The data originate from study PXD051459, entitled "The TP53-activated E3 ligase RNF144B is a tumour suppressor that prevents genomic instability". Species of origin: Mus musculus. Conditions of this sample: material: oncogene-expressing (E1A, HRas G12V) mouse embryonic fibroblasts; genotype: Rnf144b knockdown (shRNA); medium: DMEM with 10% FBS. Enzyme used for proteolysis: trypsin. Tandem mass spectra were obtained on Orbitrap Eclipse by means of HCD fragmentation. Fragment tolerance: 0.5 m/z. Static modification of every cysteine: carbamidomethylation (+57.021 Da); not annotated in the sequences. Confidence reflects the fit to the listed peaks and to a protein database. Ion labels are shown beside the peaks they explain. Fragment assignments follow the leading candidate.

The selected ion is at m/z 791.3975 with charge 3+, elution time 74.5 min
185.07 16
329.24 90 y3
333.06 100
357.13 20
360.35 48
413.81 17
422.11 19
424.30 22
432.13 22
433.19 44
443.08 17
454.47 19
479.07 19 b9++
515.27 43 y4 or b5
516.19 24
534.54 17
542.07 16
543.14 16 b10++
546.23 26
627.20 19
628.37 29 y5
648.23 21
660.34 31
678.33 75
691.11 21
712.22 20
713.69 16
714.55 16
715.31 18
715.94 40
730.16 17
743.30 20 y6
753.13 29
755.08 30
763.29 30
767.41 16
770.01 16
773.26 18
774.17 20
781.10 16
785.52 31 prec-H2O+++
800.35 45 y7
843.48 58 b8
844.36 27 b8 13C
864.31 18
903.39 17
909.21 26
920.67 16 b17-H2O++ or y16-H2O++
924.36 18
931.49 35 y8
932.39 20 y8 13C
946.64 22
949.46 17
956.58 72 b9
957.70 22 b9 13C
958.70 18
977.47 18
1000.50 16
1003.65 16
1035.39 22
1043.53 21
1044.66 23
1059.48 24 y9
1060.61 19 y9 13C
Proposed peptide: RETAGQSLLQQTQMGDIWPGR
Confidence: very high
Modified residues: none
Error: +0.2 ppm
Bond coverage: 9 of 20
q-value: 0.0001
Source protein: Synaptotagmin-like protein 4 (Sytl4, Q9R0Q1)
Position in protein: 149-169
Species: Mus musculus
Observed mass: 2371.171 Da
Order taken from the database: R1-L8, Q11-T12, I17-W18, P19-R21